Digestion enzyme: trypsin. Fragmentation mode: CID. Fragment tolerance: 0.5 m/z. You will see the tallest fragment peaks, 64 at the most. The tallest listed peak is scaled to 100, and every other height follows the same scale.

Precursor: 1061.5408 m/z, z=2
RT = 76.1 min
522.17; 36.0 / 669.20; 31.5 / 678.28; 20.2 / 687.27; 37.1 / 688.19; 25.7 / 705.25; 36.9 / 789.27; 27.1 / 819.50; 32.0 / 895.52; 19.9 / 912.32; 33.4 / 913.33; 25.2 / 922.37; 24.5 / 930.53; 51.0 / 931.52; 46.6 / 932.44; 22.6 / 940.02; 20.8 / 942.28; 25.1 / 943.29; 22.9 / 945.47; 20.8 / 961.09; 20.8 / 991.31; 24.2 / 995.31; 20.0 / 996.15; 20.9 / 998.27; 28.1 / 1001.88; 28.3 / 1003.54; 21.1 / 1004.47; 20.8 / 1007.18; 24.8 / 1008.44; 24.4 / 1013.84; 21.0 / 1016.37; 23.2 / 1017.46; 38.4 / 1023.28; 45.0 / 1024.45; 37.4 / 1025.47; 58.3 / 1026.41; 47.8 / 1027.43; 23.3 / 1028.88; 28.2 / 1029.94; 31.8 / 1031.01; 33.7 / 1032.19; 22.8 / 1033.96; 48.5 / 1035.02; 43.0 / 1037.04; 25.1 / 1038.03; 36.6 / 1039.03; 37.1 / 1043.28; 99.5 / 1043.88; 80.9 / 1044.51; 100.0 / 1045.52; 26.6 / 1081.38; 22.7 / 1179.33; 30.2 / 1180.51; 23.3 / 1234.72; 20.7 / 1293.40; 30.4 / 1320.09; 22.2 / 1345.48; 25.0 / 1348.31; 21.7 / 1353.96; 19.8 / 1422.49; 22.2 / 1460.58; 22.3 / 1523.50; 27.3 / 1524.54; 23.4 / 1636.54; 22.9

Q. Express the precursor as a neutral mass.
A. It is 2121.067 Da, since (m/z − 1.00728) × 2 gives that value.

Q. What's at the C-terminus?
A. K (lysine).

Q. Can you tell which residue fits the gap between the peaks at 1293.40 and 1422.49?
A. A residue mass of 129.04, that of glutamate (E), matches the observed gap of 129.09.

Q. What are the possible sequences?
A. MLAGILTENGVTDEGVLFDK
Reliability: 0.99

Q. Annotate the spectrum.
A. y(4) = 522.17 | y(6) = 678.28 | y(7)-H2O = 789.27 | y(8) = 922.37 | y(19)^2 = 996.15 | y(9) = 1023.28 | y(9) isotope = 1024.45 | b(11)-H2O = 1081.38 | y(11) = 1179.33 | y(11) isotope = 1180.51 | y(12) = 1293.40 | y(13) = 1422.49 | y(14) = 1523.50 | y(14) isotope = 1524.54 | y(15) = 1636.54

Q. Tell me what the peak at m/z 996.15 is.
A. m/z 996.15 represents y(19)^2, namely the last 19 residues (LAGILTENGVTDEGVLFDK), charge 2+.